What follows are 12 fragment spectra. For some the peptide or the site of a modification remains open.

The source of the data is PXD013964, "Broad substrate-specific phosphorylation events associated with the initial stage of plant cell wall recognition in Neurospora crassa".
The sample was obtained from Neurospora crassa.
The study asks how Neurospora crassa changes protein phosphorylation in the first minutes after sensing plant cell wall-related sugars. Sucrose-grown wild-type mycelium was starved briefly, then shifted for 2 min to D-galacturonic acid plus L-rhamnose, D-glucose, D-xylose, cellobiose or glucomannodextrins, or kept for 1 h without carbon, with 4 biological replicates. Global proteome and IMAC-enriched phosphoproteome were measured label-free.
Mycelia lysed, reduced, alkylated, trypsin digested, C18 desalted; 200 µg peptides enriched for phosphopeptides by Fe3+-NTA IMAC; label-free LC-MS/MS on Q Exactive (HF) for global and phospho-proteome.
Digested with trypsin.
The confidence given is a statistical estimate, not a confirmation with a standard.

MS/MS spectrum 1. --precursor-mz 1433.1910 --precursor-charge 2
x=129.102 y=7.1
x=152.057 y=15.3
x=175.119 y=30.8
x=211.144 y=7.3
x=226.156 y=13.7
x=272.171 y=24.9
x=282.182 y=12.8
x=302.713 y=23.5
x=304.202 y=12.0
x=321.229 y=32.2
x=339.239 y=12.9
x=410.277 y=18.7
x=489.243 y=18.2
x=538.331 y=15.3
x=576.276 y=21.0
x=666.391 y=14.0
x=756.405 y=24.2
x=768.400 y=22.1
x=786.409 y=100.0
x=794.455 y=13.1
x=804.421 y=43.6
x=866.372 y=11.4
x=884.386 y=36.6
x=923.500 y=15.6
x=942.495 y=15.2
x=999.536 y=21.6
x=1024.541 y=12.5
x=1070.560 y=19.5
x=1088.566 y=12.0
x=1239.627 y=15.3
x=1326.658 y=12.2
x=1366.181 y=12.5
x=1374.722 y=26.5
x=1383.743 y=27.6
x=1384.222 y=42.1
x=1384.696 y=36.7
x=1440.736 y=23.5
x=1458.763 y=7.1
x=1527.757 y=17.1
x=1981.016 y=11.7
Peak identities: 175.119: y1 +R | 884.386: y8 | 226.156: b2 +KP | 339.239: b3 +L | 410.277: b4 +A | 538.331: b5 +Q | 666.391: b6 +Q | 794.455: b7 +Q | 923.500: b8 +E | 1024.541: b9 +T | 1239.627: b11 +SQ | 1326.658: b12 +S | 1981.016: b20 | 489.243: y5-H3PO4 | 576.276: y6-H3PO4 | 786.409: y8-H3PO4 | 866.372: y8-H2O | 942.495: y10-H3PO4 | 999.536: y11-H3PO4 | 1070.560: y12-H3PO4 | 1440.736: y16-H3PO4 | 1527.757: y17-H3PO4 | 321.229: b3-H2O | 211.144: internal PL | 282.182: internal PLA
First choice: KPLAQQQETSQSPSSVAGGVPLSGTSS[Phospho]R with an M+1 precursor
How sure: 0.50
Other candidates: KPLAQQQETSQSPSSVAGGVPLSGTS[Phospho]SR with an M+1 precursor, probability 0.20; KPLAQQQETSQSPSSVAGGVPLSGT[Phospho]SSR with an M+1 precursor, probability 0.20
Localization is not certain.

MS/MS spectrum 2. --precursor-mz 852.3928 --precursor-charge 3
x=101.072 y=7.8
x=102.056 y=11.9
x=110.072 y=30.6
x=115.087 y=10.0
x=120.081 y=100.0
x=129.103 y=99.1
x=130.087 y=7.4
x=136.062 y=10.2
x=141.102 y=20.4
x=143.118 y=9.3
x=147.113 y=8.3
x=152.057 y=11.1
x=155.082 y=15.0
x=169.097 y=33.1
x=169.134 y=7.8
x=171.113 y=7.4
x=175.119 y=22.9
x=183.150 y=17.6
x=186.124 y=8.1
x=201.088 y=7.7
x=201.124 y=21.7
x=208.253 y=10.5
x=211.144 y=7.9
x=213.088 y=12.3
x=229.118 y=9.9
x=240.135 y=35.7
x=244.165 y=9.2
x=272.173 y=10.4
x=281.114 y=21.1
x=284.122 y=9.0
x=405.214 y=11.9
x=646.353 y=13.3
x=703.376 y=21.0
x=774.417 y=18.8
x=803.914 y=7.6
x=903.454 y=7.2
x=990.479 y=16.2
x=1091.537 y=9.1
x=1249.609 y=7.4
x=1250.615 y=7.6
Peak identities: 175.119: y1 +R | 646.353: y6 | 703.376: y7 +G | 774.417: y8 +A | 903.454: y9 +E | 990.479: y10 +S | 1091.537: y11 +T | 1249.609: y13 +GT | 186.124: b2 +KG | 169.097: b2-NH3 | 102.056: immonium E | 110.072: immonium H | 1250.615: y13 13C
First choice: KGS[Phospho]SVKEGHNEAGTTSEAGPSLSSR with an M+2 precursor
How sure: 0.45
Other candidates: KGSS[Phospho]VKEGHNEAGTTSEAGPSLSSR with an M+2 precursor, probability 0.40
Localization is not certain.

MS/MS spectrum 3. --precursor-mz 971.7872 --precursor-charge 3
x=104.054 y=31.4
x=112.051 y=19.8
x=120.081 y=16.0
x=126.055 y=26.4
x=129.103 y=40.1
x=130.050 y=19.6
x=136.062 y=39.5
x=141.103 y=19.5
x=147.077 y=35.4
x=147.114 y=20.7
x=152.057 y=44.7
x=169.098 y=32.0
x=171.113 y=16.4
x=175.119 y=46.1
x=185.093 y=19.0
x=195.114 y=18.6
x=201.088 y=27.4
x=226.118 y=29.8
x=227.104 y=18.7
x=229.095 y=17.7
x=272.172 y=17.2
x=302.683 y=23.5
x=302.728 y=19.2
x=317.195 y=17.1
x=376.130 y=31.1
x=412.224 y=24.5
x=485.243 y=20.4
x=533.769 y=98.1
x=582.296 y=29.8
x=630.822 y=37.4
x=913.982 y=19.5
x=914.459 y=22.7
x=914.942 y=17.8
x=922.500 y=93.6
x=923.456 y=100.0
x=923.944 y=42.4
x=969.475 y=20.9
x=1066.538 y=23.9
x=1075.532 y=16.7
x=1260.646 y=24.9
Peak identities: 175.119: y1 +R | 317.195: y3 +AA | 969.475: y10 | 485.243: y10²⁺ | 1066.538: y11 +P | 533.769: y11²⁺ | 582.296: y12²⁺ +P | 1260.646: y13 +P | 630.822: y13²⁺ | 171.113: b2 +GL | 226.118: internal AGP
First choice: GLDLNS[Phospho]AGPSTETTGAVPPPPGPQASDAAR with an M+2 precursor
How sure: 0.35
Other candidates: GLDLNSAGPS[Phospho]TETTGAVPPPPGPQASDAAR with an M+2 precursor, probability 0.10
Localization is not certain.

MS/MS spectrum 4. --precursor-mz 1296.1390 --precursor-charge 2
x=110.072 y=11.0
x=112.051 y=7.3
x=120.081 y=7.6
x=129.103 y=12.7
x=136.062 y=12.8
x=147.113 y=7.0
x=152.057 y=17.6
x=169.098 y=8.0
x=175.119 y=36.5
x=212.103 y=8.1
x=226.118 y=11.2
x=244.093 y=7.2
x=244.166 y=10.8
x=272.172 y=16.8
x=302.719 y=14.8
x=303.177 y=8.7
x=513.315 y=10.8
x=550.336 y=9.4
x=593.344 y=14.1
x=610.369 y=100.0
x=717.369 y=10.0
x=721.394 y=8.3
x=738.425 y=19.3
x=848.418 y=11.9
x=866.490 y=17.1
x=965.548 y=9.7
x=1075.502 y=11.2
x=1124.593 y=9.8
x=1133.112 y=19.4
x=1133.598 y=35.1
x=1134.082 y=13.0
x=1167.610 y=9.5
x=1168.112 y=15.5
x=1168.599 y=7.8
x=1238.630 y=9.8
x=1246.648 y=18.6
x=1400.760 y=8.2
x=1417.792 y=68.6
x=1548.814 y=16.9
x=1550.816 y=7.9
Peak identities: 175.119: y1 +R | 303.177: y2 +Q | 513.315: y4 +PI | 610.369: y5 +P | 738.425: y6 +Q | 866.490: y7 +Q | 965.548: y8 +V | 1417.792: y12 | 1548.814: y13 +M | 1133.112: y20²⁺ | 593.344: y5-NH3 | 721.394: y6-NH3 | 1400.760: y12-NH3 | 1124.593: y20-NH3²⁺ | 1167.610: y21-H3PO4²⁺ | 1075.502: b11-H3PO4 | 1246.648: parent-H3PO4²⁺ | 212.103: internal PN | 226.118: internal PQ | 110.072: immonium H | 1168.112: y21-H3PO4²⁺ 13C
First choice: TGS[Phospho]PNLGPTHMPQNLVQQPPIQR with an M+1 precursor
How sure: 0.75
Other candidates: TGSPNLGPT[Phospho]HMPQNLVQQPPIQR with an M+1 precursor, probability 0.15; T[Phospho]GSPNLGPTHMPQNLVQQPPIQR with an M+1 precursor, probability 0.10
Localization is not certain.

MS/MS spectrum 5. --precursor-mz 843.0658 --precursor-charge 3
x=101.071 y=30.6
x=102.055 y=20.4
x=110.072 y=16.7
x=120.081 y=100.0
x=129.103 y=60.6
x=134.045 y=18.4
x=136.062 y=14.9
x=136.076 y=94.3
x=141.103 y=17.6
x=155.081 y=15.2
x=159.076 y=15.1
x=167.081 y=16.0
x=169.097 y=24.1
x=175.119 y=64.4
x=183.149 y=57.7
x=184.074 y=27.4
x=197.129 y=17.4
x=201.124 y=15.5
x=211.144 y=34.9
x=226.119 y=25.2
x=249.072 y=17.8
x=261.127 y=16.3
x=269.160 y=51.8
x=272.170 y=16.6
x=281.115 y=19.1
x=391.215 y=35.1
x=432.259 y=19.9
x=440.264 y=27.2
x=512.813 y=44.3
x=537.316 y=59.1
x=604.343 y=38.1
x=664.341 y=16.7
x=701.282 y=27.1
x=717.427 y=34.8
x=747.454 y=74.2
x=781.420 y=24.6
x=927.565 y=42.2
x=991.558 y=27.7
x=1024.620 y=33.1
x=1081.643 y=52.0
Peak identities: 175.119: y1 +R | 604.343: y6 | 717.427: y7 +L | 927.565: y9 +PL | 1024.620: y10 +P | 512.813: y10²⁺ | 1081.643: y11 +G | 159.076: b2 +TG | 701.282: b8-H3PO4 | 101.071: immonium Q
First choice: TGS[Phospho]SSGNQPMTGLM[Oxidation]GPPLLSASALR with an M+1 precursor
How sure: 0.25
Other candidates: TGSSS[Phospho]GNQPMTGLM[Oxidation]GPPLLSASALR with an M+1 precursor, probability 0.25; TGSS[Phospho]SGNQPMTGLM[Oxidation]GPPLLSASALR with an M+1 precursor, probability 0.20; TGS[Phospho]SSGNQPM[Oxidation]TGLMGPPLLSASALR with an M+1 precursor, probability 0.10
Localization is not certain.

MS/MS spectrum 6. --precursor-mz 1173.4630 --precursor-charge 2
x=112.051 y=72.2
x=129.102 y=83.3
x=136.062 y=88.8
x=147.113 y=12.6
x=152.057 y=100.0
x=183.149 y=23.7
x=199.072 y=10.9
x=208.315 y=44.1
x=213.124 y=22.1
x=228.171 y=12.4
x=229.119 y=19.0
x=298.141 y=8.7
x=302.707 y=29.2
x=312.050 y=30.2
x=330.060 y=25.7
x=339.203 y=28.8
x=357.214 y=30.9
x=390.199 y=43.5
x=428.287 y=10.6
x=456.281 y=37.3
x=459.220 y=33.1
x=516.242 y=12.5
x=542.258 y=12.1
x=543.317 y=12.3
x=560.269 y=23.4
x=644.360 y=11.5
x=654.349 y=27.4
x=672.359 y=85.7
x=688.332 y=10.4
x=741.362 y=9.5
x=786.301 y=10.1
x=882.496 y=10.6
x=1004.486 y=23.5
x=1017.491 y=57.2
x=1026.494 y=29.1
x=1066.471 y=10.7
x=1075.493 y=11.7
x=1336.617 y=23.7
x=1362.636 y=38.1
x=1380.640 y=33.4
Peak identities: 147.113: y1 +K | 390.199: y4 +GGE | 786.301: y8 | 228.171: b2 +KV | 357.214: b3 +E | 456.281: b4 +V | 543.317: b5 +S | 672.359: b6 +E | 882.496: b8 +PL | 129.102: y1-H2O | 459.220: y5-H3PO4 | 560.269: y6-H3PO4 | 688.332: y8-H3PO4 | 339.203: b3-H2O | 654.349: b6-H2O | 428.287: a4 | 644.360: a6
First choice: KVEVSEPLS[Phospho]GSES[Phospho]AGATS[Phospho]GGEK
How sure: 0.40
Other candidates: KVEVSEPLSGS[Phospho]ES[Phospho]AGATS[Phospho]GGEK, probability 0.35; KVEVSEPLS[Phospho]GS[Phospho]ESAGATS[Phospho]GGEK, probability 0.20
Localization is not certain.

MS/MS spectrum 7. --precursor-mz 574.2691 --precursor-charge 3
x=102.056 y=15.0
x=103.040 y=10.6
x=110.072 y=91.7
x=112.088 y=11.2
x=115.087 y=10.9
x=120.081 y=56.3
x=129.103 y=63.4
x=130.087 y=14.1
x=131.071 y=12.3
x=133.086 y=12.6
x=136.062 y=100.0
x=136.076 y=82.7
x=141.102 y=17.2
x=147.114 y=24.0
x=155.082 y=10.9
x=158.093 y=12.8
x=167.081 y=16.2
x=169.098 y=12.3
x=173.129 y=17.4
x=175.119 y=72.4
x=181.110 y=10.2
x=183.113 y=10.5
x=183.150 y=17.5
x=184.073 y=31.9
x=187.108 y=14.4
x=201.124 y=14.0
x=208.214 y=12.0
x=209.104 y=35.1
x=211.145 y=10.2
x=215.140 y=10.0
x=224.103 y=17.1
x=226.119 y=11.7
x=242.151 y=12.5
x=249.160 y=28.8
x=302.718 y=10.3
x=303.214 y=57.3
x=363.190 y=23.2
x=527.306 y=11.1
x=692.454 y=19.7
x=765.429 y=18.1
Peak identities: 175.119: y1 +R | 303.214: y2 +K | 765.429: y6 | 158.093: y1-NH3 | 249.160: a2 | 102.056: immonium E | 112.088: immonium R-NH3 | 120.081: immonium F | 136.076: immonium Y
First choice: LYDS[Phospho]PGELSFLDKR with an M+1 precursor
How sure: 0.30

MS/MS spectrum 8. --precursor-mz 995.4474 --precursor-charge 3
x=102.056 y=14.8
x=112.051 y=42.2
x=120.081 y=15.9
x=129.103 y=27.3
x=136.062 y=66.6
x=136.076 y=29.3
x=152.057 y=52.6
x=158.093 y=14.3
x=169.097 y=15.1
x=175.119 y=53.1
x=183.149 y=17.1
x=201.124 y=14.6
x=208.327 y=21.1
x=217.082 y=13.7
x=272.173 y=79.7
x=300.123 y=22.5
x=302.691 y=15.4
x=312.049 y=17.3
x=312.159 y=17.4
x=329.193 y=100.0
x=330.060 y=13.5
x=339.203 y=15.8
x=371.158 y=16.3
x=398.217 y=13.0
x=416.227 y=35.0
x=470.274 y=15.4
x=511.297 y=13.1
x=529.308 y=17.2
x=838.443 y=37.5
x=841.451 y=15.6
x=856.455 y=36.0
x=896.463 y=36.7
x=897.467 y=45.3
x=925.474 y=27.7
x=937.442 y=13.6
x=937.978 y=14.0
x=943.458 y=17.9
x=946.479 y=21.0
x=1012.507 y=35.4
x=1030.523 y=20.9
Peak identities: 175.119: y1 +R | 329.193: y3 +PG | 416.227: y4 +S | 529.308: y5 +L | 856.455: y8 +PTE | 201.124: b2 +LS | 158.093: y1-NH3 | 398.217: y4-H2O | 511.297: y5-H2O | 838.443: y8-H2O | 925.474: y9-H3PO4 | 1012.507: y10-H3PO4 | 312.159: b3-H2O | 339.203: internal PIQ | 102.056: immonium E
First choice: LSETASSPIQNGTSEANNASS[Phospho]PTELSPGR with an M+2 precursor
How sure: 0.80

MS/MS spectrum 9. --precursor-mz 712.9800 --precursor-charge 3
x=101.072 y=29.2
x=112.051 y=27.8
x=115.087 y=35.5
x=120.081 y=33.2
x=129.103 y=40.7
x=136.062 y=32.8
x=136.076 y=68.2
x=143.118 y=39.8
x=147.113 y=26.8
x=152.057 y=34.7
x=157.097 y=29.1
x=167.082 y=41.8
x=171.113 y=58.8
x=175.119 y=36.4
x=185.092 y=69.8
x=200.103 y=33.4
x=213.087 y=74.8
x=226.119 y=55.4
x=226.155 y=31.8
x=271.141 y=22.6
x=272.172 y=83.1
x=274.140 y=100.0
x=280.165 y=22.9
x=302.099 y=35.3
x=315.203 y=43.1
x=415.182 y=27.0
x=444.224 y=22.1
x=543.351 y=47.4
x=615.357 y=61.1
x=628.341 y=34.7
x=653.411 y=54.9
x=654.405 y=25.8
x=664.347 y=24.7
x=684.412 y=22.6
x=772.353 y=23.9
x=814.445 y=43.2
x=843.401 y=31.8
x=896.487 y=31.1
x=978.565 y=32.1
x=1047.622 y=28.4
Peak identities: none
First choice: unknown

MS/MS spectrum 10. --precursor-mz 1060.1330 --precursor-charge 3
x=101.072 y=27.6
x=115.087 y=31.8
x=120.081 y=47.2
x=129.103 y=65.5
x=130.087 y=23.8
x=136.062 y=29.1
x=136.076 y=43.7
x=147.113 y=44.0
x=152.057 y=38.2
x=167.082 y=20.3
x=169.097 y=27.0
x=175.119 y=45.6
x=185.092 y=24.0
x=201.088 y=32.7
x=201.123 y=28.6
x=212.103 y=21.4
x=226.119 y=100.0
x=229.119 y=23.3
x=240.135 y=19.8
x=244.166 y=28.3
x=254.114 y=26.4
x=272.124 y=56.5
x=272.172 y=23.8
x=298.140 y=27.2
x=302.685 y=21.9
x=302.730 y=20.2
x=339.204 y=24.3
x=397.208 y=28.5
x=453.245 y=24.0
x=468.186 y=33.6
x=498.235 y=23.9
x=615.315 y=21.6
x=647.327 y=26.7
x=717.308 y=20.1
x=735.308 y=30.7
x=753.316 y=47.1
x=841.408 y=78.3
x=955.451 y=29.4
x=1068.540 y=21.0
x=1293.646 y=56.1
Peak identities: 147.113: y1 +K | 397.208: y3 +SY | 615.315: y5 +AF | 841.408: y7 +PE | 955.451: y8 +N | 1068.540: y9 +L | 1293.646: y11 +PQ | 647.327: y11²⁺ | 129.103: y1-H2O | 130.087: y1-NH3 | 212.103: internal GGP | 298.140: internal PEA | 339.204: internal PQL | 453.245: internal PQLN | 101.072: immonium Q | 120.081: immonium F | 136.076: immonium Y
First choice: STSGGGGPSTPGGTANMSGAAT[Phospho]PQLNPEAFSYK with an M+1 precursor
How sure: 0.20
Other candidates: STSGGGGPST[Phospho]PGGTANMSGAATPQLNPEAFSYK with an M+1 precursor, probability 0.15; STSGGGGPS[Phospho]TPGGTANMSGAATPQLNPEAFSYK with an M+1 precursor, probability 0.05; STSGGGGPSTPGGTANMS[Phospho]GAATPQLNPEAFSYK with an M+1 precursor, probability 0.05
Localization is not certain.

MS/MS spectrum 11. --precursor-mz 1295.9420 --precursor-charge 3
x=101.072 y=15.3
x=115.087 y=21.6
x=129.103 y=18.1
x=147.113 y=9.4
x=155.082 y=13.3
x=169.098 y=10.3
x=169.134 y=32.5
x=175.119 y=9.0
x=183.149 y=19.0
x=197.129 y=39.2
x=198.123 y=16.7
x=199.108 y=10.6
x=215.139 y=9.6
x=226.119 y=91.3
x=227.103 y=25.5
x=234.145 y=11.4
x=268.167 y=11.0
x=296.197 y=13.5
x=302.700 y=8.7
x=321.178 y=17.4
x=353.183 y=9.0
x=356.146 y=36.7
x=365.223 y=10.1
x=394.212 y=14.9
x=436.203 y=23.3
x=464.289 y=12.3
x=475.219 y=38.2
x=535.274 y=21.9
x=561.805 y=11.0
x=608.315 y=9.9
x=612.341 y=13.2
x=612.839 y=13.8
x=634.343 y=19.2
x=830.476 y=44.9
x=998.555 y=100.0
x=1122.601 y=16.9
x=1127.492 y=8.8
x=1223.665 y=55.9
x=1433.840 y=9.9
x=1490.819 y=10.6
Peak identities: 147.113: y1 +K | 234.145: y2 +S | 321.178: y3 +S | 436.203: y4 +D | 535.274: y5 +V | 634.343: y6 +V | 998.555: y10 | 1223.665: y12 +PQ | 612.341: y12²⁺ | 1490.819: y15 +GPL | 129.103: y1-H2O | 353.183: b3-H2O | 1127.492: b10-H3PO4 | 215.139: a2 | 155.082: internal GP | 169.098: internal PA | 169.134: internal PV-CO | 197.129: internal PV | 198.123: internal PQ-CO | 199.108: internal PE-CO | 226.119: internal PQ | 227.103: internal PE | 268.167: internal LGP | 296.197: internal PVV | 356.146: internal EPE | 394.212: internal PQPA | 464.289: internal PAPVV | 475.219: internal PVYD | 101.072: immonium Q | 612.839: y12²⁺ 13C
First choice: ELQGDEKEDT[Phospho]PEPEEPVYDLGPLPQPAPVVVDSSK with an M+2 precursor
How sure: 0.80
Other candidates: ELQGDEKEDTPEPEEPVY[Phospho]DLGPLPQPAPVVVDSSK with an M+2 precursor, probability 0.10
Localization is not certain.

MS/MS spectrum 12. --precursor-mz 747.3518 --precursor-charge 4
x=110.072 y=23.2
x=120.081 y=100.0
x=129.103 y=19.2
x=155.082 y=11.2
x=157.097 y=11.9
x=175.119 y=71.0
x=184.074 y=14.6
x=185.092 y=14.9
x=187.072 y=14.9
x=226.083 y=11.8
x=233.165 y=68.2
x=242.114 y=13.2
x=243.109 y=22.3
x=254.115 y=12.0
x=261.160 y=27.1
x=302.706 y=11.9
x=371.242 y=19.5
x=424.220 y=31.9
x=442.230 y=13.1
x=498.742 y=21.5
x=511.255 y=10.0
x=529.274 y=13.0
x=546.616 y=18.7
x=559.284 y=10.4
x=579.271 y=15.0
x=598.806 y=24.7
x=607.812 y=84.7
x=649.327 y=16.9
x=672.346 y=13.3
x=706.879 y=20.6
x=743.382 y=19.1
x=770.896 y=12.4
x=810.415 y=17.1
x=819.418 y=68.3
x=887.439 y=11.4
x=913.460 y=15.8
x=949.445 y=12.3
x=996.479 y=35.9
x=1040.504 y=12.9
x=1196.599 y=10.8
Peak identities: 175.119: y1 +R | 559.284: y9²⁺ | 607.812: y10²⁺ +P | 579.271: y15³⁺ | 261.160: b2 +IF | 1196.599: y10-H2O | 598.806: y10-H2O²⁺ | 649.327: y11-H3PO4²⁺ | 770.896: y14-H3PO4²⁺ | 819.418: y15-H3PO4²⁺ | 913.460: y17-H3PO4²⁺ | 233.165: a2 | 155.082: internal PG | 157.097: internal SP-CO | 185.092: internal SP | 187.072: internal GE | 242.114: internal PGS | 442.230: internal PSSGL | 120.081: immonium F
First choice: IFGESSPSSGLSTPGSVT[Phospho]PPKETDRTDR with an M+1 precursor
How sure: 0.85
Share of listed intensity explained: 62%